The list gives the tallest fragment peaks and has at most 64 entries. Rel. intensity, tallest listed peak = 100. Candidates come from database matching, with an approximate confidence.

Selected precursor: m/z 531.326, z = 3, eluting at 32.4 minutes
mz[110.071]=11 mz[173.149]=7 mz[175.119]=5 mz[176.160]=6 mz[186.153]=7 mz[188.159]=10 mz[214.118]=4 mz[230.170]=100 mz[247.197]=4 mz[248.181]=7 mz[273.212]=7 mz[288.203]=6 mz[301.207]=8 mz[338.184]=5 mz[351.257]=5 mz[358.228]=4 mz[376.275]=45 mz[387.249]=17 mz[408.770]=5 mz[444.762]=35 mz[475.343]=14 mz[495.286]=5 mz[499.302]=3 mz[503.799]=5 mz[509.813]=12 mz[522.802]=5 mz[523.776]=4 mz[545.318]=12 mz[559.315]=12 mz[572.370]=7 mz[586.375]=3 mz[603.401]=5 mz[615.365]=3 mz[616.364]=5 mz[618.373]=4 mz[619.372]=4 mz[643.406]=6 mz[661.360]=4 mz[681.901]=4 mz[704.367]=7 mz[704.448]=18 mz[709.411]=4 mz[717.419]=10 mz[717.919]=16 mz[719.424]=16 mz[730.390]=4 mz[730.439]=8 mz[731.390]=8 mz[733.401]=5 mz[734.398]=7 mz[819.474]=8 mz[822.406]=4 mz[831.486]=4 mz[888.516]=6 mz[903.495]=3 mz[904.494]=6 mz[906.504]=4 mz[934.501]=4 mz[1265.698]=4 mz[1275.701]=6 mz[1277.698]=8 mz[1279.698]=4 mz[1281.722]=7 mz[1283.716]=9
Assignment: (+229.16)-AK(+229.16)DDTQVK(+229.16) (prob. 99%)
Modifications: a TMT 6/10/11-plex tag on the N-terminus, a TMT 6/10/11-plex tag on K2 and a TMT 6/10/11-plex tag on K8
Molecular formula: C61[13C]12H125N14[15N]3O21
Monoisotopic mass: 1590.9550 Da
Matched intensity: 48%
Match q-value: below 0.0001
Source protein: UDP-glucose:glycoprotein glucosyltransferase 1 (Uggt1, Q6P5E4)
Location: 257-264
Protein's organism: Mus musculus
Ion assignments:
- 230.170: cleaved tag
- 273.212: a(1)
- 301.207: b(1)
- 376.275: y(1)
- 387.249: b(3)^2+
- 444.762: b(4)^2+
- 475.343: y(2)
- 495.286: b(5)^2+
- 559.315: b(6)^2+
- 586.375: y(3)-NH3
- 603.401: y(3)
- 704.448: y(4)
- 819.474: y(5)
- 888.516: b(4)
- 934.501: y(6)

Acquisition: Species sampled: Mus musculus. Sample details: strain: C57BL/6J background; material: hippocampus; time: postnatal day 20; extract: total proteome (phospho-enrichment flow-through), high-pH reversed-phase fraction; tmt mix: 5 control and 5 Ndr1/2 double knockout hippocampi; fraction: high-pH fraction 4. The digest was prepared with trypsin. Instrument used: Orbitrap Eclipse. Fragmentation used: HCD.